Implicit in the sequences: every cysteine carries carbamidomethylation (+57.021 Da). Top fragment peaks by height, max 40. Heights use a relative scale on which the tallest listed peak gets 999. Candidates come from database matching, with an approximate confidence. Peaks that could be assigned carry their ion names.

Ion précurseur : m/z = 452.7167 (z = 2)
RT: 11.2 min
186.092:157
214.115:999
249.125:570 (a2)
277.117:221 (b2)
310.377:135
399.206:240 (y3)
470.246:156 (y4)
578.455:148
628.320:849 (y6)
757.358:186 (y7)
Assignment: FESAAHSR (99%)
PTMs: none; Formula: C38H57N13O13; Calculated mass: 903.4199 Da; Precursor mass error: -1.1 ppm; Bonds covered: 4 of 7; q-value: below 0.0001; From protein: Citrate lyase subunit beta (mcl1, A0A045K5Y1); Residues: 40-47; Neutral mass: 903.419 Da

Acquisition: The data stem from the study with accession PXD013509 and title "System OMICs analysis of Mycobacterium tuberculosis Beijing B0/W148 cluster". Biological source: Mycobacterium tuberculosis. Recorded for this sample: material: cells; medium: Middlebrook 7H9 with OADC; extract: whole-cell lysate, in-gel trypsin digest. Protein digestion was performed with trypsin. What were the spectra measured on? Q Exactive.